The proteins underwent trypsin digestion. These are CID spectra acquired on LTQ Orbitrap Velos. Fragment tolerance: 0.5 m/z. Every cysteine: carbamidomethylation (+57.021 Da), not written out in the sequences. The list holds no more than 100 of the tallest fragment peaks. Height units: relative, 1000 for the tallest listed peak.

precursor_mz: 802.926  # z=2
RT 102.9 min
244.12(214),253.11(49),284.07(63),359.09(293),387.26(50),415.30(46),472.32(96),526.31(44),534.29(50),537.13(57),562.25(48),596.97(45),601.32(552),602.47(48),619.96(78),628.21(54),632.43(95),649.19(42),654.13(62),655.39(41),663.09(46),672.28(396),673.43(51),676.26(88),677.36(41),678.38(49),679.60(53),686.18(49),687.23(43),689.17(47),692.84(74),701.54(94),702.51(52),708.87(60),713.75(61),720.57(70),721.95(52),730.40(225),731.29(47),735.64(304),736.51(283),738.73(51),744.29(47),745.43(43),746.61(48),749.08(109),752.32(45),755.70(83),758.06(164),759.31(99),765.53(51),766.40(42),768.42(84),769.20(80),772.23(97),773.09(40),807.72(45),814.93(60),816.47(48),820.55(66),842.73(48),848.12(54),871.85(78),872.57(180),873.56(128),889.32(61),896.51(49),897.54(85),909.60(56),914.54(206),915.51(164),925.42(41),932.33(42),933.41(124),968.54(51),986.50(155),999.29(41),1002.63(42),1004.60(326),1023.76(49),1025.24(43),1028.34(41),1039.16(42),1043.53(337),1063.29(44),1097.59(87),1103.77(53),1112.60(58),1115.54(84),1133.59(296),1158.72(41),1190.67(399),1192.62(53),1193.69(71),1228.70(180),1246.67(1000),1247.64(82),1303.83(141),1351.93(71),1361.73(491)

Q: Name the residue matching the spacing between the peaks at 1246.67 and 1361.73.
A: They sit 115.06 apart, and that matches aspartate (D) (residue mass 115.03).

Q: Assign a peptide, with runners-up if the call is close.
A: STIIFEEIAELDPK
P(correct): 99%
Next best: nothing close

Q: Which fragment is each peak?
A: 244.12 [y2] | 359.09 [y3] | 472.32 [y4] | 601.32 [y5] | 672.28 [y6] | 914.54 [y8] | 1043.53 [y9] | 1190.67 [y10] | 1303.83 [y11] | 415.30 [b4] | 562.25 [b5] | 820.55 [b7] | 933.41 [b8] | 1004.60 [b9] | 1133.59 [b10] | 1246.67 [b11] | 1361.73 [b12] | 655.39 [y6-NH3] | 768.42 [y7-NH3] | 896.51 [y8-H2O] | 897.54 [y8-NH3] | 284.07 [b3-H2O] | 986.50 [b9-H2O] | 1115.54 [b10-H2O] | 1228.70 [b11-H2O] | 387.26 [a4] | 534.29 [a5] | 602.47 [y5 M+1] | 1247.64 [b11 M+1]

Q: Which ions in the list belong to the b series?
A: b4, b5, b7, b8, b9, b10, b11 and b12.